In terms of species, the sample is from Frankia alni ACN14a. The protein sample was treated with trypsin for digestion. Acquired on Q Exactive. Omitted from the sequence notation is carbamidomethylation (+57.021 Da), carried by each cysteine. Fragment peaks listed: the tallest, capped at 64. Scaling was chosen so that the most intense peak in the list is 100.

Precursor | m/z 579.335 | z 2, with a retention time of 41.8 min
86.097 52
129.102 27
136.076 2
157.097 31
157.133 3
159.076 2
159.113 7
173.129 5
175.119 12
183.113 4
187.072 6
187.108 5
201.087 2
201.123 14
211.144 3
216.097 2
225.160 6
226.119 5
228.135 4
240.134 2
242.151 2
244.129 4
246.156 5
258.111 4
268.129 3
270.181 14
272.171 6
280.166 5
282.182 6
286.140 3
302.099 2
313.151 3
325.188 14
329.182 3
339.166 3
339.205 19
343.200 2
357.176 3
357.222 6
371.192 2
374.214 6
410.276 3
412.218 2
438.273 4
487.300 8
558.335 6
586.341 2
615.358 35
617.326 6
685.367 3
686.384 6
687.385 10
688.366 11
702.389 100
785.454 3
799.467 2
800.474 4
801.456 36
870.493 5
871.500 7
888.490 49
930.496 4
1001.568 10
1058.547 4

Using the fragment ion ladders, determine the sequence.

With m/z 579.335 and charge 2+, the precursor has a neutral mass of 1156.655 Da.

Reading from the C-terminal end, the y series starts at water plus a proton (19.018):
y1 175.119: +156.101 = R
y2 246.156: +71.037 = A
y3 374.214: +128.058 = Q
y4 487.300: +113.086 = L/I
y5 558.335: +71.035 = A
y6 615.358: +57.023 = G
y7 702.389: +87.031 = S
y8 801.456: +99.067 = V
y9 888.490: +87.034 = S
y10 1001.568: +113.078 = L/I
What is left from the last y ion to MH+: 156.09 = possibly R, or G + V

b fragments, read from the N-terminus, starting with one proton (1.007):
b(n) 157.097: +156.090 = possibly R, or G + V
b(n) 270.181: +113.084 = L/I

Together the steps give [156.090]LSVSGALQAR, with each open stretch written as its mass. L = Leu or Ile.

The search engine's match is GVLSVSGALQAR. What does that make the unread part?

The gap of 156.090 is GV, calculated 156.090.
Peptide mass: 1156.656 Da (calculated).

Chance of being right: 0.99
Fragment assignments: 702.389: y7, 86.097: immonium L/I, 888.490: y9, 801.456: y8, 615.358: y6, 157.097: b2, 129.102: a2, 339.205: b4-H2O, 270.181: b3, 201.123: internal LS, 175.119: y1, 1001.568: y10, 487.300: y4, 159.113: internal SV-CO, 374.214: y3, 558.335: y5, 173.129: internal LS-CO, 187.108: internal SV, 246.156: y2, 226.119: internal VSG-H2O, 244.129: internal VSG, 183.113: internal LS-H2O, 438.273: b5-H2O, 329.182: internal SGAL, 685.367: y7-NH3, 216.097: internal SGA, 242.151: internal LQ
Another precursor seems to contribute: VGAELAAELER (2+), giving 228.135: b3, 357.176: b4, 617.326: y5, 688.366: y6, 1058.547: y10